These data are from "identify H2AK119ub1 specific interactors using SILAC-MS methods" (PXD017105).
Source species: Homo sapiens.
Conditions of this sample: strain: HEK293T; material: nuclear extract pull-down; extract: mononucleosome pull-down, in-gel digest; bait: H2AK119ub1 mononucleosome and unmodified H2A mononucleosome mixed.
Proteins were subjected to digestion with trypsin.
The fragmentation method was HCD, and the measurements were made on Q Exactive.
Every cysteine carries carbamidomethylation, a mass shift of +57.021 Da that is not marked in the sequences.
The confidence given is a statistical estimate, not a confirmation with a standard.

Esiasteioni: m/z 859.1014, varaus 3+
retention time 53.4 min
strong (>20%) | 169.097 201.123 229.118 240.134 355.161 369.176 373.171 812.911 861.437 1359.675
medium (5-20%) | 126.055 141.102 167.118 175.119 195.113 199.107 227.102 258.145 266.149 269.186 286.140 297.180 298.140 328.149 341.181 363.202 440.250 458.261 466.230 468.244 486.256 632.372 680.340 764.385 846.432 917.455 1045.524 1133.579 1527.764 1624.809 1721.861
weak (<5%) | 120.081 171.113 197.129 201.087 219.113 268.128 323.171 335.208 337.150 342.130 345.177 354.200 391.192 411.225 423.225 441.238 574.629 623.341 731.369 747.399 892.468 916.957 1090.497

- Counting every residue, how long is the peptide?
  It has 25 residues.

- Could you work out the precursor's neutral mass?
  M = (m/z − 1.00728) × 3 = 2574.282 Da.

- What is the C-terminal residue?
  R, arginine.

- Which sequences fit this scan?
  {"DLGSLPAAEPPPAPESGLEDKLSER": "secure, 99%"}

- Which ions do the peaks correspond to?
  y1: 175.12
y3: 391.19
y5: 632.37
y6: 747.40
y10: 1133.58
y12: 1359.68
y12++: 680.34
y14: 1527.76
y14++: 764.39
y15: 1624.81
y15++: 812.91
y16: 1721.86
y16++: 861.44
y20++: 1045.52
b2: 229.12
b3: 286.14
b4: 373.17
b5: 486.26
y17-H2O++: 916.96
b3-H2O: 268.13
b4-H2O: 355.16
b5-H2O: 468.24
a2: 201.12
a3: 258.15
a4: 345.18
a5: 458.26
int PA-CO: 141.10
int PP-CO: 167.12
int PA: 169.10
int LG: 171.11
int PP: 195.11
int EP-CO: 199.11
int AE: 201.09
int EP: 227.10
int PAA: 240.13
int PPA: 266.15
int AEP: 298.14
int PPPA: 363.20
int PAAE: 369.18
int PAAEP: 466.23
y17-H2O++ isotope: 917.46

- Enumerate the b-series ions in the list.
  b2, b3, b4 and b5.